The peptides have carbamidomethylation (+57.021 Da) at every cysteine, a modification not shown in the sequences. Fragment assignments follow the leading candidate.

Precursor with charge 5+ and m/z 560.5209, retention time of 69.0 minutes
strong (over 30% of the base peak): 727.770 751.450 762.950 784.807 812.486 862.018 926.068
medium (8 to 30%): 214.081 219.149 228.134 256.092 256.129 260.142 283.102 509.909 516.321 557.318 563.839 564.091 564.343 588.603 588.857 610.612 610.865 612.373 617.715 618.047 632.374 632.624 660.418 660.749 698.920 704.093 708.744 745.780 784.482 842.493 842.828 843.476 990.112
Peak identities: 228.134 int. VQ, 256.092 b(3)-18, 260.142 int. MK, 516.321 y(4), 617.715 y(16)(3+), 618.047 y(16)(3+) iso1, 660.418 y(17)(3+), 660.749 y(17)(3+) iso1, 698.920 y(12)(2+), 704.093 y(18)(3+), 727.770 y(19)(3+), 751.450 y(20)(3+), 762.950 y(13)(2+), 812.486 y(14)(2+), 842.493 y(23)(3+), 842.828 y(23)(3+) iso1, 862.018 y(15)(2+), 926.068 y(16)(2+), 990.112 y(17)(2+)
Peptide: (+42.01)-SGSSSVAAMKKVVQQLRLEAGLNRVK [0.90]
Mass error: +3.0 ppm | Matched intensity: 61% | Bonds covered: 11 of 25 | Measured neutral mass: 2797.568 Da | Order not fixed by the main ion series: S1-S3, S4-V6, Q15-L22, N23-K26

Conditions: The sample was obtained from Homo sapiens. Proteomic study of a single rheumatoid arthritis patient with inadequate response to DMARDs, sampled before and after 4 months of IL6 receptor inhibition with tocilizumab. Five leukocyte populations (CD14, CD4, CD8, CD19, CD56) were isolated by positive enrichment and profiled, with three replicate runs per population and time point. Conditions of this sample: clinical group: rheumatoid arthritis; material: CD14+ monocytes; method: LC-MS/MS Q Exactive. The sample was digested using trypsin. The method of fragmentation was HCD.